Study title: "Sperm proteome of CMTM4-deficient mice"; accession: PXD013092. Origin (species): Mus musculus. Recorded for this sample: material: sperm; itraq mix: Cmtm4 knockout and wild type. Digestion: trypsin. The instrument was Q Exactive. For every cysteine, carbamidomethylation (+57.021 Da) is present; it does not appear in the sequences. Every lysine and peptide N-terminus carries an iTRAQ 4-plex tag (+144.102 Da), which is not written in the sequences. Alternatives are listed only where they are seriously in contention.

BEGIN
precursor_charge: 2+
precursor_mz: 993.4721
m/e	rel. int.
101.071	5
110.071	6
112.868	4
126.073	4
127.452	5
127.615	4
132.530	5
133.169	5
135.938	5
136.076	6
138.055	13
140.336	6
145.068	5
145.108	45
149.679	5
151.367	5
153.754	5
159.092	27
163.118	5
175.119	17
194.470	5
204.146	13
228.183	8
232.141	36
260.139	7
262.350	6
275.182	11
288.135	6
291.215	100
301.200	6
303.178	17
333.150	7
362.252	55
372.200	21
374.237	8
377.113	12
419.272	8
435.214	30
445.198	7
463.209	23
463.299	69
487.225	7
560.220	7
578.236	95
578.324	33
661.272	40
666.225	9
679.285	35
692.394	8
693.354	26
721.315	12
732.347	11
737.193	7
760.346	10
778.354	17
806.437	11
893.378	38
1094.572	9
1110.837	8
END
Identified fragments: 291.215 y1, 578.236 b4, 463.299 y3, 362.252 y2, 145.108 intact tag, 661.272 b5-H2O, 893.378 b7, 232.141 b1, 679.285 b5, 578.324 y4, 435.214 a3, 159.092 Imm-W, 693.354 y5, 463.209 b3, 303.178 b2, 778.354 b6, 204.146 a1, 377.113 int CDT, 806.437 y6, 275.182 a2, 760.346 b6-H2O, 560.220 b4-H2O, 445.198 b3-H2O, 260.139 int TW-CO, 288.135 int TW
Candidate: SACDTVDTWLDDTAK
Probability correct: 99%
Runners-up: none
PTMs: only the fixed ones
Molecular formula: C78[13C]6H132N20[15N]2O31S
Monoisotopic mass: 1984.9292 Da
Precursor error: +0.2 ppm
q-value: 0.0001
Protein match: Cytoplasmic dynein 1 heavy chain 1 (Dync1h1, Q9JHU4)
Neutral mass: 1984.930 Da